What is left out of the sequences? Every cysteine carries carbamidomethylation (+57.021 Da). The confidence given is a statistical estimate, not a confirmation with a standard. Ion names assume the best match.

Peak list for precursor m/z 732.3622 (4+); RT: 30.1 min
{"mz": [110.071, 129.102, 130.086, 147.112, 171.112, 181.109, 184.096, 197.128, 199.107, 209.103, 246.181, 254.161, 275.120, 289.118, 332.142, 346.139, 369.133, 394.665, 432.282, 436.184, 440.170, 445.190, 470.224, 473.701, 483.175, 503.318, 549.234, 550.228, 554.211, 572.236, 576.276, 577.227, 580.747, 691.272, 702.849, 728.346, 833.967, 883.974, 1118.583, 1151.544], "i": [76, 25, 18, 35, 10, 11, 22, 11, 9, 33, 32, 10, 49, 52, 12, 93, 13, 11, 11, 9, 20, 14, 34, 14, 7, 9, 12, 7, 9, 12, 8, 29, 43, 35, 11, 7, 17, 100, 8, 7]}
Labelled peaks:
147.11 → y1 +K
246.18 → y2 +V
432.28 → y4 +SV
503.32 → y5 +A
883.97 → y14++
1118.58 → y19++
209.10 → b2 +HA
369.13 → b3 +C
440.17 → b4 +A
577.23 → b5 +H
289.12 → b5++
691.27 → b6 +N
346.14 → b6++
394.67 → b7++ +P
445.19 → b8++ +T
473.70 → b9++ +G
580.75 → b11++ +VD
129.10 → y1-H2O
130.09 → y1-NH3
436.18 → b8-H2O++
572.24 → b11-NH3++
181.11 → a2
549.23 → a5
171.11 → internal-PT-CO
199.11 → internal-PT
254.16 → internal-PR
470.22 → internal-PTGVD
483.18 → internal-CAHN
110.07 → imm(H)
Peptide: HACAHNPTGVDPRPEQWK(succ)EIASVVK
Assignment confidence: 90%
Error: +0.2 ppm | Matched intensity: 83% | Bonds covered: 13 of 24 | Precursor neutral mass: 2925.420 Da | Termini: one end was not made by the enzyme

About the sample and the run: Sample origin: Mus musculus. The study asks how lysine succinylation of brain proteins changes after intracerebral hemorrhage in mice. Hemorrhage was induced by collagenase injection into the left striatum, with saline-injected sham controls. Brain tissue was taken 3 days later for label-free quantitative succinylproteomics, with three biological replicates per group. Experimental condition: strain: C57BL/6; material: brain tissue; treatment: sham (saline injection); time: 3 days after surgery; extract: succinyllysine-enriched peptides. The proteins underwent trypsin digestion. Instrument: Q Exactive HF; fragmentation: HCD.